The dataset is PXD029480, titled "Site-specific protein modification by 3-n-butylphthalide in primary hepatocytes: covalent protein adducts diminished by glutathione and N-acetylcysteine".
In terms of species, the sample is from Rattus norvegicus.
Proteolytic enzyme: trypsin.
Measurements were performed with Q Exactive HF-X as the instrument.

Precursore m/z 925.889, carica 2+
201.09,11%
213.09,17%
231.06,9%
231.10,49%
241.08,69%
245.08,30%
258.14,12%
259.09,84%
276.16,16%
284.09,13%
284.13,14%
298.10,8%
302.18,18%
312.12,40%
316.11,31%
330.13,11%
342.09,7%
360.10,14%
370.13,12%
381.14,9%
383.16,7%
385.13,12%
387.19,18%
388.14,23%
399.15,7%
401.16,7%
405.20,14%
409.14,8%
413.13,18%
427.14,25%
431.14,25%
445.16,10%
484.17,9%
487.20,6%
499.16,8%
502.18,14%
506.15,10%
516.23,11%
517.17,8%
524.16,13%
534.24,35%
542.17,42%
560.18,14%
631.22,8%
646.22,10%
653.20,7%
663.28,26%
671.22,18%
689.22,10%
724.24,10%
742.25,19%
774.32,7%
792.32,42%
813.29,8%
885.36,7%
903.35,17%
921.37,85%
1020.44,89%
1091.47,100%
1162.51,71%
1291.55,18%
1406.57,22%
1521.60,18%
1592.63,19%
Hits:
1. EEEKNKGDEEEEEEK, highly likely
Mods: none; Elemental formula: C73H115N19O37; Calculated monoisotopic mass: 1849.7701 Da; Matched intensity: 38%; Source protein: Calnexin (Canx, P35565); Location: 532-546; Observed mass: 1849.763 Da; Residues the ladder does not order: N5-D8, E14-K15
Labelled peaks: {"231.10": "a2", "241.08": "b2-18", "258.14": "y2-18", "259.09": "b2", "276.16": "y2", "370.13": "b3-18", "387.19": "y3-18", "388.14": "b3", "405.20": "y3", "431.14": "internal-GDEE", "516.23": "b4", "534.24": "y4", "663.28": "y5", "774.32": "y6-18", "792.32": "y6", "903.35": "y7-18", "921.37": "y7"}